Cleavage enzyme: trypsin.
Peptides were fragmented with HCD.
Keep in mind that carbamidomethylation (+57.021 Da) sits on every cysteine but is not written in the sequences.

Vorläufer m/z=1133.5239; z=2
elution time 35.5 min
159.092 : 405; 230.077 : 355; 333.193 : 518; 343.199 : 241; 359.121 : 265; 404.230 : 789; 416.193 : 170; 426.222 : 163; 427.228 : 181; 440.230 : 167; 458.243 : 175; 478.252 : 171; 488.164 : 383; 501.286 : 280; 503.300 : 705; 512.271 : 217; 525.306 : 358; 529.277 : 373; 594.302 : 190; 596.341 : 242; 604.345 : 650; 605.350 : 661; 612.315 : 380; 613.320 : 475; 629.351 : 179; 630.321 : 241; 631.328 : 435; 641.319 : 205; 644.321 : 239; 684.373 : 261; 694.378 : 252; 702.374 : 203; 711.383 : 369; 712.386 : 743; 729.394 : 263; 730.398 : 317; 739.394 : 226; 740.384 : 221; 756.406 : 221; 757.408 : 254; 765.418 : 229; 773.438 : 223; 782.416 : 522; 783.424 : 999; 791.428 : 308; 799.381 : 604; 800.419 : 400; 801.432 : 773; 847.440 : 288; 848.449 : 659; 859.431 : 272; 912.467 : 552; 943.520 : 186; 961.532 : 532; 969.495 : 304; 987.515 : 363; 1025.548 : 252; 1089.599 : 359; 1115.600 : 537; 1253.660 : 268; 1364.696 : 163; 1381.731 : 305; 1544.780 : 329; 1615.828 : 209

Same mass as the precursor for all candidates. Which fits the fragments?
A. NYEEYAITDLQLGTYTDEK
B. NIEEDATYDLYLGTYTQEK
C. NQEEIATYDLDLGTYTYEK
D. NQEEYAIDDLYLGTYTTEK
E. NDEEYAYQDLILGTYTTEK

Answer: E

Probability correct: 99%
Fragment matches: y4+ = 478.252; y5+ +Y = 641.319; y7+ +GT = 799.381; y8+ +L = 912.467; y9+ +I = 1025.548; y11+ +DL = 1253.660; y12+ +Q = 1381.731; y13+ +Y = 1544.780; y14+ +A = 1615.828; b2+ +ND = 230.077; b3+ +E = 359.121; b4+ +E = 488.164; y12-NH3+ = 1364.696